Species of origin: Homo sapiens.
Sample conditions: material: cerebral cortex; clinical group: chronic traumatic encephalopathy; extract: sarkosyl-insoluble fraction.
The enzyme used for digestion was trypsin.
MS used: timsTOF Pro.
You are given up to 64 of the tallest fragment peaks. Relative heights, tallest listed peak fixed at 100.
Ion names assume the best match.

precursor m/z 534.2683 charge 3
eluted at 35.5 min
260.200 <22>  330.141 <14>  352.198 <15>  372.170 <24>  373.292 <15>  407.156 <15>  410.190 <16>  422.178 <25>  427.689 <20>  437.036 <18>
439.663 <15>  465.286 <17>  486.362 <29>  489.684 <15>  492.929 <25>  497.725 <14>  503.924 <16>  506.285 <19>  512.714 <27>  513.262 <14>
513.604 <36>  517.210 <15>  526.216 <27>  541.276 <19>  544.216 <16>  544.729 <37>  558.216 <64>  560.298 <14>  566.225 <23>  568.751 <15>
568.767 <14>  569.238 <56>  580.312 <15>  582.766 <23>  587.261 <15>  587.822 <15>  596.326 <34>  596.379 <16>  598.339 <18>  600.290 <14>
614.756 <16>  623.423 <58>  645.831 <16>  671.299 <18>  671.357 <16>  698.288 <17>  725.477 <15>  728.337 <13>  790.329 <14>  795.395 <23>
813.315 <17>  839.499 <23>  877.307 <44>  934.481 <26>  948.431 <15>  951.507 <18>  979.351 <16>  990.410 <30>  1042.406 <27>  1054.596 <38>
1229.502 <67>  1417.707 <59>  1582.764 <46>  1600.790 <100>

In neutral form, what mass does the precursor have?
From (m/z − 1.00728) × 3 we get 1599.783 Da.

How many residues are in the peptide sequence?
13 amino acid residues.

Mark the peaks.
260.200  y2 +LK
486.362  y4 +LI
623.423  y5 +H
839.499  y7 +DT
1054.596  y9 +SQ
596.326  y10^2 +H
877.307  b7
489.684  b8^2 +T
558.216  b9^2 +H
614.756  b10^2 +L
671.299  b11^2 +I
587.822  y10-NH3^2
698.288  b6-CH4SO
813.315  b7-CH4SO
1600.790  precursor
352.198  internal-THL
372.170  internal-FHS

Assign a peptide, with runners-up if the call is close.
M[Oxidation]DFHSQDTHLILK [confident, 99%]

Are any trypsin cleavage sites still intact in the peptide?
Count: 0.

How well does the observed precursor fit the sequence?
By calculation the m/z is 534.2645, which means an error of +7.2 ppm.

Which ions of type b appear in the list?
b7, b8, b9, b10 and b11.

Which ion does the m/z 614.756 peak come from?
The identity of the m/z 614.756 peak is b10^2: the first 10 residues (MDFHSQDTHL), charge 2+.